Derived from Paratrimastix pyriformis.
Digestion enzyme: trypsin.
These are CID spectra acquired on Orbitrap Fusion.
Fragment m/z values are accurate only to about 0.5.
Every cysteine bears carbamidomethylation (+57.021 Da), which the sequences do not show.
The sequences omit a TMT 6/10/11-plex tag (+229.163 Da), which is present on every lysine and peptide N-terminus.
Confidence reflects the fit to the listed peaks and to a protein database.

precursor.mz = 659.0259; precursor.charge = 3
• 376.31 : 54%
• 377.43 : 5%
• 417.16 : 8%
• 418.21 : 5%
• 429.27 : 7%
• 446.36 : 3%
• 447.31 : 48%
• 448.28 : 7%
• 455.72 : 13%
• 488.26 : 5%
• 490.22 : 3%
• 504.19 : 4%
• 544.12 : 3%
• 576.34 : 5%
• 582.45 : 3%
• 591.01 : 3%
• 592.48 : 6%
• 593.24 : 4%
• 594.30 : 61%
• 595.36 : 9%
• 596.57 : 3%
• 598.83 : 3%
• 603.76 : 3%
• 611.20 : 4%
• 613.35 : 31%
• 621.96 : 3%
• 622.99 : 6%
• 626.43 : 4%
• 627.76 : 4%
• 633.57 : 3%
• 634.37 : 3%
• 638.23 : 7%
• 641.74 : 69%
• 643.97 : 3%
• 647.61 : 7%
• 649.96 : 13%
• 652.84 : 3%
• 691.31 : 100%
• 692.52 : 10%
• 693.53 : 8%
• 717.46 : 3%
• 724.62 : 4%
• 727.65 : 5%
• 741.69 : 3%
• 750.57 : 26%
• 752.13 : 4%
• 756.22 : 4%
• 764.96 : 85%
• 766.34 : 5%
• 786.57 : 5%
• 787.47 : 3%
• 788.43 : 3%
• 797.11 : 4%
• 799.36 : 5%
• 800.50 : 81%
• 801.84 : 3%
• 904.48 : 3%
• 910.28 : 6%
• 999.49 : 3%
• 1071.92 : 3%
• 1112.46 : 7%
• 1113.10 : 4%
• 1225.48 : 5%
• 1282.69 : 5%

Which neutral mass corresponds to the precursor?
1974.056 Da, obtained as 3 × (m/z − 1.00728).

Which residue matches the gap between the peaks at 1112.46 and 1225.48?
Observed 113.02, residue mass 113.08, matched to leucine or isoleucine (L/I).

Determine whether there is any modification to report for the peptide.
No, nothing to report.

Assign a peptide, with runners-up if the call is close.
DFSSMISDIGVFAK, high, 99%

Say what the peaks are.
{"y1": 376.31, "y1 isotope": 377.43, "y2": 447.31, "y2 isotope": 448.28, "b6^2": 455.72, "y3": 594.30, "y3 isotope": 595.36, "b9^2": 613.35, "b10^2": 641.74, "b11^2": 691.31, "y5": 750.57, "b12^2": 764.96, "b13^2": 800.50, "b8": 1112.46, "b9": 1225.48, "b10": 1282.69}

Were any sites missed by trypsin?
Zero missed sites.

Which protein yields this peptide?
Symplekin C-terminal domain-containing protein (PAPYR_1287, A0ABQ8UXK0), residues 58 to 71.